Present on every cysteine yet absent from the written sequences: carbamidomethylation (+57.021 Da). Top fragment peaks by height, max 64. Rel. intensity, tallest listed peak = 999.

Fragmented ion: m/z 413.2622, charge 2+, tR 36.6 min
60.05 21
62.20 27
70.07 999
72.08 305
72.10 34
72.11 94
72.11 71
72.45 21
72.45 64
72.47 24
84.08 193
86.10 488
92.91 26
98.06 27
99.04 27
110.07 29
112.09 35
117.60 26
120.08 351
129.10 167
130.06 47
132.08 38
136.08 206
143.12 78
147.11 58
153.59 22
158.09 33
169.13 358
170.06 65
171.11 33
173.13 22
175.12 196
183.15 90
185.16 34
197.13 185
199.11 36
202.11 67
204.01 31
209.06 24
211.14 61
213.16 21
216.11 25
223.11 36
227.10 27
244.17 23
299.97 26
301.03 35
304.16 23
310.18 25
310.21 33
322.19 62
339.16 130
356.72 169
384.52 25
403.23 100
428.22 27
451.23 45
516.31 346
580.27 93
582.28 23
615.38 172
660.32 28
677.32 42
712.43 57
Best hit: LPVLVER (0.65); or IPVLVER (0.35)
Neutral mass: 824.510 Da
Peaks accounted for (first sequence):
60.05 21 ?
62.20 27 ?
70.07 999 Imm-P
72.08 305 Imm-V
72.10 34 ?
72.11 94 ?
72.11 71 ?
72.45 21 ?
72.45 64 ?
72.47 24 ?
84.08 193 ?
86.10 488 Imm-L/I
92.91 26 ?
98.06 27 ?
99.04 27 ?
110.07 29 ?
112.09 35 Imm-R-NH3
117.60 26 ?
120.08 351 ?
129.10 167 ?
130.06 47 ?
132.08 38 ?
136.08 206 ?
143.12 78 ?
147.11 58 ?
153.59 22 ?
158.09 33 y1-NH3
169.13 358 internal PV-CO
170.06 65 ?
171.11 33 ?
173.13 22 ?
175.12 196 y1
183.15 90 a2
185.16 34 internal VL-CO
197.13 185 internal PV
199.11 36 ?
202.11 67 ?
204.01 31 ?
209.06 24 ?
211.14 61 b2
213.16 21 internal VL
216.11 25 ?
223.11 36 ?
227.10 27 ?
244.17 23 ?
299.97 26 ?
301.03 35 ?
304.16 23 y2
310.18 25 ?
310.21 33 b3
322.19 62 ?
339.16 130 ?
356.72 169 y6²⁺
384.52 25 ?
403.23 100 y3
428.22 27 ?
451.23 45 ?
516.31 346 y4
580.27 93 ?
582.28 23 ?
615.38 172 y5
660.32 28 ?
677.32 42 ?
712.43 57 y6

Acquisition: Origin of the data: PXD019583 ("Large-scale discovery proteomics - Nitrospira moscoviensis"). The analysed material came from Nitrospira moscoviensis. Sample details: run type: fraction series; strain: M-1; genome: NZ_CP011801.1; material: cells; medium: NOB mineral salts medium with nitrite; setting: membrane bioreactor, steady state; extract: soluble protein fraction, high pH reversed-phase fractionated; fraction: high pH fraction 8. Protease for the digest: trypsin. Instrument | Q Exactive.